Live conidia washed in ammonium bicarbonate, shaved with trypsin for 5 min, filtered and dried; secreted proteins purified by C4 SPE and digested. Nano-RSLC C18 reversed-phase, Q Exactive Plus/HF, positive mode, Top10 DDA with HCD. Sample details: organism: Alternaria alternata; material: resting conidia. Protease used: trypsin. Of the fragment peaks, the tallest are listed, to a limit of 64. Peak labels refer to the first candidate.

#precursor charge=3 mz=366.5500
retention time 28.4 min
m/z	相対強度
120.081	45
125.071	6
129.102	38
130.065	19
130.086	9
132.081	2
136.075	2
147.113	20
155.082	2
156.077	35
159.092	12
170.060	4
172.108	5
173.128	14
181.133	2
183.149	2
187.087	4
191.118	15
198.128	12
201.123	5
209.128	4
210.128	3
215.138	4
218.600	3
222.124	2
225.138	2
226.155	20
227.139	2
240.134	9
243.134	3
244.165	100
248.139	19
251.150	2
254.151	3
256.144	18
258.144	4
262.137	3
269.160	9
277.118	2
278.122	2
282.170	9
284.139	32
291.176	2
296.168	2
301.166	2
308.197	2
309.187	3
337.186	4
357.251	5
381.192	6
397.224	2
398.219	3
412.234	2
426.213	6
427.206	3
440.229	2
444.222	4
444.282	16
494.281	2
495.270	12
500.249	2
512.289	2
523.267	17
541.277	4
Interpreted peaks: 147.113 -> y1+ +K; 244.165 -> y2+ +P; 357.251 -> y3+ +L; 444.282 -> y4+ +S; 258.144 -> b2+ +EK; 541.277 -> b4+ +PW; 129.102 -> y1-H2O+; 130.086 -> y1-NH3+; 226.155 -> y2-H2O+; 227.139 -> y2-NH3+; 240.134 -> b2-H2O+; 337.186 -> b3-H2O+; 523.267 -> b4-H2O+; 262.137 -> b4-H2O++; 397.224 -> int PWI; 412.234 -> int KPW; 159.092 -> W immonium
Proposed peptides:
#1 EKPWISLPK [firm]
PTMs: none
Precursor error: +0.1 ppm
Neutral mass: 1096.628 Da